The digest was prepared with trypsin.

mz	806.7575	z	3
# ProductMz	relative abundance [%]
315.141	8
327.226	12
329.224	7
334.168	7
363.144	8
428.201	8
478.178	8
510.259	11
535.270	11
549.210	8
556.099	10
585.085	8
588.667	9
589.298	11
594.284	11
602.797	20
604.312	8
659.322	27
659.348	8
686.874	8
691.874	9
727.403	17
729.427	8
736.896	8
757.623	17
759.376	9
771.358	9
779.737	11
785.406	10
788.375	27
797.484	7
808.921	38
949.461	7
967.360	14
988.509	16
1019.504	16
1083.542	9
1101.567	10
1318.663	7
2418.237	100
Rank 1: GLRPGVM[Oxidation]YEGQLISIQQYGHR, 90%
Modified residues: oxidation on M7
Formula: C106H168N32O31S
Calculated monoisotopic mass: 2417.2274 Da
Mass error: +9.6 ppm
Cleavages seen: 6 of 20
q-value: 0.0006
Observed mass: 2417.251 Da
Interpreted peaks: {"b9^2": 510.259, "b11-NH3^2": 594.284, "b11^2": 602.797, "b12^2": 659.322, "y12-NH3^2": 691.874, "b7": 727.403, "y6-NH3": 771.358, "y6": 788.375, "y8": 988.509, "b9": 1019.504, "y9": 1101.567, "prec": 2418.237}